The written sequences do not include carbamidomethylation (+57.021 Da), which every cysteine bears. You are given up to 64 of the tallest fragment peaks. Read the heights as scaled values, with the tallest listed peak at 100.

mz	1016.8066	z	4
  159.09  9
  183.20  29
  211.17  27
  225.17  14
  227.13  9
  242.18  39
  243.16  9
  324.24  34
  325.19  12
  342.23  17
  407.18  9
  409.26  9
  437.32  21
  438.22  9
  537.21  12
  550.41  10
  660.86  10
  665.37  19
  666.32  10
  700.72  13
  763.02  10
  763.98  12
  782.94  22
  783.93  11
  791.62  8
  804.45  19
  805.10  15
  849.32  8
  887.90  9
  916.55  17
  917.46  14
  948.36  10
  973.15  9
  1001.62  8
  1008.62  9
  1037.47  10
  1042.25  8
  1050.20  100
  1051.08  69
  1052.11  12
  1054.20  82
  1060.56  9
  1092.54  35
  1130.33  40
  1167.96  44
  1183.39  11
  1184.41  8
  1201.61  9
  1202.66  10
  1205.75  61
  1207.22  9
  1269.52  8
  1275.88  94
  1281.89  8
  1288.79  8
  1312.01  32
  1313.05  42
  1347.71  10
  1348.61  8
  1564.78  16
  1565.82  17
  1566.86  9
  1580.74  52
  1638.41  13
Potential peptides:
1. LQPILLLDPSGSHAPLLTVPGLGPLPFHFAQSLMTTER (90%)
PTMs: none; Chemical formula: C188H299N47O51S; Theoretical neutral mass: 4063.1969 Da; Mass error: +0.1 ppm; Intensity explained: 29%
Fragment assignments:
m/z 225.17: b(2)-NH3
m/z 242.18: b(2)
m/z 660.86: y(11) 2+
m/z 700.72: y(19) 3+
m/z 782.94: y(13) 2+
m/z 791.62: b(7)
m/z 805.10: y(22) 3+
m/z 887.90: y(15) 2+
m/z 916.55: y(16) 2+
m/z 948.36: y(8)-NH3
m/z 973.15: y(17) 2+ or y(27) 3+
m/z 1001.62: y(18) 2+
m/z 1050.20: y(19) 2+
m/z 1060.56: b(21) 2+
m/z 1183.39: y(10)
m/z 1184.41: y(10) 13C
m/z 1269.52: y(36)-NH3 3+
m/z 1312.01: y(24) 2+
m/z 1347.71: y(25) 2+
m/z 1564.78: y(13)
m/z 1565.82: y(13) 13C

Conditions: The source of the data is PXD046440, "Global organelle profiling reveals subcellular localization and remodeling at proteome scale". Organisms in this study: Homo sapiens and Human coronavirus OC43. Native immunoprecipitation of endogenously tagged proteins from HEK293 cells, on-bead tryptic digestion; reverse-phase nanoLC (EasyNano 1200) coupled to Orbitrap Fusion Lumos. Recorded for this sample: strain: HEK293; material: cells. Protease used: trypsin. Instrument used: Orbitrap Fusion Lumos. Fragmentation used: HCD. Expect fragment mass errors of up to 0.5 m/z.